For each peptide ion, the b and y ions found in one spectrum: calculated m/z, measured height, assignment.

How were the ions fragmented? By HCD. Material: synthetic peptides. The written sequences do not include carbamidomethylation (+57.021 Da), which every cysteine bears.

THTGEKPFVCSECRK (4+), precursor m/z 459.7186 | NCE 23
-----
232.126 <5> y3++
239.114 <33> b2
340.162 <5> b3
394.851 <48> y9+++
499.571 <10> y12+++
526.226 <14> b5
533.254 <100> y13+++
543.247 <10> y8++
578.940 <5> y14+++
579.274 <5> b10++
591.773 <48> y9++
592.287 <29> y4
654.321 <5> b6
-----

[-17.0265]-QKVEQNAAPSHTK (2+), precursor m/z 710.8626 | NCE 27
-----
147.113 <5> y1
240.134 <19> b2
248.160 <24> y2
339.203 <25> b3
385.219 <9> y3
468.245 <23> b4
472.251 <6> y4
477.244 <2> y9++
541.765 <6> y10++
569.304 <100> y5
587.286 <7> b11++
591.299 <14> y11++
596.304 <10> b5
637.810 <24> b12++
640.341 <42> y6
710.347 <32> b6
781.384 <12> b7
825.421 <34> y8
852.421 <27> b8
949.474 <2> b9
953.480 <21> y9
1036.506 <3> b10
1082.522 <20> y10
1173.565 <12> b11
1181.591 <7> y11
1274.612 <3> b12
-----

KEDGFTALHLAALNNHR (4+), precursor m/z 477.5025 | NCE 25
-----
156.593 <11> y2++
175.119 <17> y1
213.614 <11> y3++
258.145 <6> b2
270.635 <17> y4++
312.178 <22> y2
327.178 <11> y5++
349.193 <67> y9+++
362.696 <17> y6++
373.172 <6> b3
386.888 <17> y10+++
398.215 <44> y7++
410.567 <6> y11+++
426.221 <44> y3
430.193 <6> b4
444.249 <17> y12+++
454.757 <78> y8++
493.272 <6> y13+++
500.248 <50> b9++
512.279 <11> y14+++
523.286 <100> y9++
540.264 <61> y4
550.622 <22> y15+++
556.790 <22> b10++
577.262 <11> b5
579.828 <33> y10++
592.309 <33> b11++
593.636 <11> y16+++
615.347 <33> y11++
627.828 <89> b12++
653.348 <11> y5
665.871 <56> y12++
678.309 <6> b6
684.370 <17> b13++
724.385 <11> y6
741.391 <6> b14++
749.346 <28> b7
767.916 <11> y14++
795.422 <17> y7
862.430 <28> b8
908.506 <6> y8
-----

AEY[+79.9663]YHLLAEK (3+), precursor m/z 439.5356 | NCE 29
-----
147.113 <100> y1
201.087 <16> b2
276.155 <16> y2
347.193 <49> y3
355.713 <11> y6++
437.245 <11> y7++
460.277 <47> y4
558.760 <71> y8++
573.361 <37> y5
623.281 <11> y9++
710.420 <9> y6
744.239 <28> b5
970.407 <14> b7
-----

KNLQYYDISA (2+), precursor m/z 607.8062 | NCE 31
-----
177.087 <100> y2
243.145 <3> b2
290.171 <5> y3
356.229 <7> b3
463.224 <7> b7++
484.288 <14> b4
563.282 <10> b9++
568.261 <2> y5
647.351 <20> b5
810.414 <14> b6
925.441 <92> b7
1038.526 <40> b8
1125.557 <2> b9
-----

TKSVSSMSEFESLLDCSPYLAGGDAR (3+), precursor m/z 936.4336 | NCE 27
-----
175.119 <4> y1
230.150 <6> b2
246.156 <21> y2
330.177 <7> y7++
416.250 <5> b4
418.204 <4> y4
460.235 <25> y9++
475.226 <35> y5
503.282 <4> b5
503.751 <3> y10++
542.753 <1> b10++
546.263 <38> y6
583.767 <2> y11++
590.314 <4> b6
650.790 <7> b12++
659.347 <22> y7
697.822 <3> y13++
721.355 <6> b7
754.364 <2> y14++
763.874 <4> b14++
808.387 <2> b8
821.387 <9> b15++
822.410 <14> y8
919.463 <100> y9
944.919 <2> b17++
1006.495 <38> y10
1043.973 <1> y19++
1084.498 <6> b10
1131.519 <2> b20++
1166.526 <25> y11
1195.548 <2> b22++
1213.541 <7> b11
1281.553 <41> y12
1300.573 <8> b12
1394.637 <17> y13
1413.657 <9> b13
1507.721 <2> y14
1526.741 <4> b14
1594.753 <2> y15
1641.768 <3> b15
-----

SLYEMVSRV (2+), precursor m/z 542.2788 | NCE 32
-----
118.086 <6> y1
201.123 <30> b2
274.187 <3> y2
296.168 <1> y5++
361.219 <22> y3
364.187 <8> b3
442.221 <3> y7++
460.288 <30> y4
493.229 <3> b4
591.328 <77> y5
720.371 <74> y6
883.434 <100> y7
966.471 <4> b8
-----